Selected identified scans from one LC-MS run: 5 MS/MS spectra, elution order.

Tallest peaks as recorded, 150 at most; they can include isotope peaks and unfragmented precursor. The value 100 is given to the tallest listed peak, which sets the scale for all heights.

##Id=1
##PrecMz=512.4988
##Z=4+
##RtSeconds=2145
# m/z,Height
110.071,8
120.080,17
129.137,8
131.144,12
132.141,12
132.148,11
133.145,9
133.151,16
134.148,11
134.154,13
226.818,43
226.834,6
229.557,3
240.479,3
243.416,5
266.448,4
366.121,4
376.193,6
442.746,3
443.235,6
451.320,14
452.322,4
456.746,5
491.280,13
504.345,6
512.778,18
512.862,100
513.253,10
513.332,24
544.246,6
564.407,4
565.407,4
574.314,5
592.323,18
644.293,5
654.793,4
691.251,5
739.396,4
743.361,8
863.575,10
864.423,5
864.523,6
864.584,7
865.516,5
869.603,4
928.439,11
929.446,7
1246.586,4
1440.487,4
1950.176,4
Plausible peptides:
  [TMTpro]-GETFADGHGQVMHSNR (confidence 90%)
Mods: a TMTpro tag on the N-terminus
Fragment annotation: H immonium = 110.071; F immonium = 120.080; reporter ion = 129.137; reporter ion = 131.144; reporter ion = 132.141; reporter ion = 132.148; reporter ion = 133.145; reporter ion = 133.151; reporter ion = 134.148; reporter ion = 134.154; y(3) = 376.193; b(2) = 491.280; b(3)-H2O = 574.314; b(3) = 592.323; y(5) = 644.293; y(12)^2 = 654.793; b(4) = 739.396; y(6) = 743.361; y(8) = 928.439; y(8)+i = 929.446

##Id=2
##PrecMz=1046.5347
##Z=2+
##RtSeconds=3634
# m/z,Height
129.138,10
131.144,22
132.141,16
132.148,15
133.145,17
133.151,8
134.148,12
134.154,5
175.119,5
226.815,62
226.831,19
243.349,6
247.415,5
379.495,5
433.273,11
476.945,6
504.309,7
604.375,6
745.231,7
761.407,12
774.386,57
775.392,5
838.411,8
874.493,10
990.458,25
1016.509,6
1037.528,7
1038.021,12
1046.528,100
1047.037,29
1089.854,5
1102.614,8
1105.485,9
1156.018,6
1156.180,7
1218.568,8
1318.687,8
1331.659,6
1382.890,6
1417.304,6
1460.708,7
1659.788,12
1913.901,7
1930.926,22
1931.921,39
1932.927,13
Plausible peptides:
  [TMTpro]-QAQEILDTDHYGLER (confidence 99%)
Mods: a TMTpro tag on the N-terminus
Fragment annotation: reporter ion = 129.138; reporter ion = 131.144; reporter ion = 132.141; reporter ion = 132.148; reporter ion = 133.145; reporter ion = 133.151; reporter ion = 134.148; reporter ion = 134.154; y(1) = 175.119; b(1) = 433.273; b(2) = 504.309; a(3) = 604.375; b(4) = 761.407; y(6) = 774.386; y(6)+i = 775.392; b(12)^2 = 838.411; b(5) = 874.493; y(8) = 990.458; p-H2O^2 = 1037.528; p-NH3^2 = 1038.021; p^2 = 1046.528; p^2+i = 1047.037; b(7) = 1102.614; y(9) = 1105.485; y(10) = 1218.568; b(9) = 1318.687; y(11) = 1331.659; y(12) = 1460.708; y(14) = 1659.788

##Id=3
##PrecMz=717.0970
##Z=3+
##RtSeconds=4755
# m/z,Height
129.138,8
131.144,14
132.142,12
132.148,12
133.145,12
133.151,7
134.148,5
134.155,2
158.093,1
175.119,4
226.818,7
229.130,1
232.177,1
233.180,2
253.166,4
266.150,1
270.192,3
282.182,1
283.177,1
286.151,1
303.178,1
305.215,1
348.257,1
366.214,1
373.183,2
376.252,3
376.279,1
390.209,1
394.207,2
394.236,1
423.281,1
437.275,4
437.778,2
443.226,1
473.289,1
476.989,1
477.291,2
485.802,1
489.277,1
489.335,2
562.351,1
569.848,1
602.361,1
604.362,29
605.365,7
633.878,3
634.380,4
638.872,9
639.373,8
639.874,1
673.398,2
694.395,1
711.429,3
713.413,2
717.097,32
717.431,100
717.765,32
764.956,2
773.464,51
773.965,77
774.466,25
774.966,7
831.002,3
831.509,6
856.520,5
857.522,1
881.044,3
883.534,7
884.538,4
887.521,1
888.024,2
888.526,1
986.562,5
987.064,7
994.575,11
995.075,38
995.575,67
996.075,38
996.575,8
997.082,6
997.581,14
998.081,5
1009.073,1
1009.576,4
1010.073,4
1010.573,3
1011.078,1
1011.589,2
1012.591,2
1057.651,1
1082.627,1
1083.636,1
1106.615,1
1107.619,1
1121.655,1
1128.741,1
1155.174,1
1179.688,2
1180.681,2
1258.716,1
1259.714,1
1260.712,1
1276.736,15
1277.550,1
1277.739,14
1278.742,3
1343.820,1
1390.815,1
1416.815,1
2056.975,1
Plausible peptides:
  [TMTpro]-ALDIRPPAQPLALVSGAR (confidence 99%)
Mods: a TMTpro tag on the N-terminus
Fragment annotation: reporter ion = 129.138; reporter ion = 131.144; reporter ion = 132.142; reporter ion = 132.148; reporter ion = 133.145; reporter ion = 133.151; reporter ion = 134.148; reporter ion = 134.155; y(1)-NH3 = 158.093; y(1) = 175.119; y(2)-NH3 = 229.130; internal-PPA = 266.150; internal-IR = 270.192; internal-PLA = 282.182; y(3)-NH3 = 286.151; y(3) = 303.178; cleaved tag = 305.215; a(1) = 348.257; y(4)-NH3 = 373.183; b(1) = 376.252; y(4) = 390.209; internal-PPAQ = 394.207; b(5)^2 = 437.275; b(5)^2+i = 437.778; b(6)-NH3^2 = 477.291; b(6)^2 = 485.802; y(5) = 489.277; b(2) = 489.335; b(8)^2 = 569.848; y(6) = 602.361; b(3) = 604.362; b(3)+i = 605.365; b(9)^2 = 633.878; b(9)^2+i = 634.380; y(13)^2 = 638.872; y(13)^2+i = 639.373; y(13)^2+2i = 639.874; y(7) = 673.398; p^3 = 717.097; y(15)-NH3^2 = 764.956; y(15)^2 = 773.464; y(15)^2+i = 773.965; y(15)^2+2i = 774.466; y(15)^2+3i = 774.966; b(13)^2 = 831.002; b(13)^2+i = 831.509; b(5)-NH3 = 856.520; b(5)-NH3+i = 857.522; y(9) = 883.534; y(9)+i = 884.538; y(17)^2 = 887.521; y(17)^2+i = 888.024; y(17)^2+2i = 888.526; y(10)-NH3 = 994.575; y(10) = 1011.589; y(10)+i = 1012.591; y(11) = 1082.627; y(11)+i = 1083.636; b(8)-NH3 = 1121.655; y(12) = 1179.688; y(12)+i = 1180.681; y(13)-H2O = 1258.716; y(13)-NH3 = 1259.714; y(13)-NH3+i = 1260.712; y(13) = 1276.736; y(13)+i = 1277.739; y(13)+2i = 1278.742

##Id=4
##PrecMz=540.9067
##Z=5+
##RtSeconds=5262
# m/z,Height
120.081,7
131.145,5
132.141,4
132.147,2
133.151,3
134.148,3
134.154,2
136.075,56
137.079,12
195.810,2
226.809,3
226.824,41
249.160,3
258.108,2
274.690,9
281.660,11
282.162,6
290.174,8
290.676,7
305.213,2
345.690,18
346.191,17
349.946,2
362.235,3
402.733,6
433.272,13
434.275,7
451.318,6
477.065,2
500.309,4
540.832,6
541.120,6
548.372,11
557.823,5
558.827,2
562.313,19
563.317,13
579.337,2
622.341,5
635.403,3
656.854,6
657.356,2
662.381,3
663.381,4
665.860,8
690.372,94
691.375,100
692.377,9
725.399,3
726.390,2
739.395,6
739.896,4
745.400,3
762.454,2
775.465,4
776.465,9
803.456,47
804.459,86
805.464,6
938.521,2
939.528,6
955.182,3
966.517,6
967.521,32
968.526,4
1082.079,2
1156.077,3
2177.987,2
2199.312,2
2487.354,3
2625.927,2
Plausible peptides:
  [TMTpro]-DFK[TMTpro]DESFISQFLSPK[TMTpro] (confidence 90%)
Mods: a TMTpro tag on the N-terminus, a TMTpro tag on K3 and a TMTpro tag on K15
Fragment annotation: F immonium = 120.081; reporter ion = 131.145; reporter ion = 132.141; reporter ion = 132.147; reporter ion = 133.151; reporter ion = 134.148; reporter ion = 134.154; y(2)^2 = 274.690; cleaved tag = 305.213; y(1) = 451.318; b(3)^2 = 500.309; y(2) = 548.372; b(4)^2 = 557.823; b(5)^2 = 622.341; y(3) = 635.403; b(6)-H2O^2 = 656.854; b(6)-H2O^2+i = 657.356; b(6)^2 = 665.860; b(7)^2 = 739.395; b(7)^2+i = 739.896

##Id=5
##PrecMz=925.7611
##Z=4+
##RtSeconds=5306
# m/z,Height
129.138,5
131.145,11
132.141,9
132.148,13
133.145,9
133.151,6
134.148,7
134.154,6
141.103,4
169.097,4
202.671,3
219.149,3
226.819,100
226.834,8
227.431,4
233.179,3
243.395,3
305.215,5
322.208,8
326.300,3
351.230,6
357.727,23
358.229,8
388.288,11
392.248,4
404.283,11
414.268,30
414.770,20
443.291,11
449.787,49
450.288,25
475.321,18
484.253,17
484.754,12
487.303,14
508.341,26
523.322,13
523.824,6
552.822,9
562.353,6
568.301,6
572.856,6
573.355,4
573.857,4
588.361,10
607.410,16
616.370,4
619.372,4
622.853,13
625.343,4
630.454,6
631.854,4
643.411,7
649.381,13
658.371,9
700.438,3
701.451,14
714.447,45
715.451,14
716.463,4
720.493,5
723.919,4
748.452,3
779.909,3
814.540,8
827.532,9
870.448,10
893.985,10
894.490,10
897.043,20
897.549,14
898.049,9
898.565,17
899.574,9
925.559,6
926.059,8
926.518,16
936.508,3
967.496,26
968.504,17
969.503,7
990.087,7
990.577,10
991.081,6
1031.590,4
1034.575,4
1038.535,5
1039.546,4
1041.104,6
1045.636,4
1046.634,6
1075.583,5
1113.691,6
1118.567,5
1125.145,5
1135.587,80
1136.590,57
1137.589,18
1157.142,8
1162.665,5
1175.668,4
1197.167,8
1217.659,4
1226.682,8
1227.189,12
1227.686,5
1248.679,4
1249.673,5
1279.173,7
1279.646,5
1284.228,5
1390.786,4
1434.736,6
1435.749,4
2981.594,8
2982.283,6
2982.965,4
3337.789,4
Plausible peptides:
  [TMTpro]-VAPAALAFVSEK[TMTpro]GETSVGELPAPGSLYFQR (confidence 99%)
Mods: a TMTpro tag on the N-terminus and a TMTpro tag on K12
Fragment annotation: reporter ion = 129.138; reporter ion = 131.145; reporter ion = 132.141; reporter ion = 132.148; reporter ion = 133.145; reporter ion = 133.151; reporter ion = 134.148; reporter ion = 134.154; cleaved tag = 305.215; b(1) = 404.283; b(2) = 475.321; y(8)^2 = 484.253; y(8)^2+i = 484.754; y(10)^2 = 568.301; internal-EK[TMTpro]G = 619.372; b(4) = 643.411; internal-SEK[TMTpro] = 649.381; b(5) = 714.447; b(5)+i = 715.451; internal-VSEK[TMTpro] = 748.452; b(6) = 827.532; y(7) = 870.448; b(12)^2 = 897.043; b(12)^2+i = 897.549; b(12)^2+2i = 898.049; b(7) = 898.565; b(7)+i = 899.574; y(8) = 967.496; y(8)+i = 968.504; y(8)+2i = 969.503; b(15)-H2O^2 = 1031.590; y(9) = 1038.535; y(9)+i = 1039.546; b(8) = 1045.636; y(10)-NH3 = 1118.567; b(17)-NH3^2 = 1125.145; y(10) = 1135.587; y(10)+i = 1136.590; y(10)+2i = 1137.589; b(19)^2 = 1226.682; b(19)^2+i = 1227.189; b(19)^2+2i = 1227.686; y(11) = 1248.679; y(11)+i = 1249.673; y(13) = 1434.736; y(13)+i = 1435.749

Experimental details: Enzyme used for proteolysis: trypsin. The spectra were recorded on Orbitrap Fusion Lumos.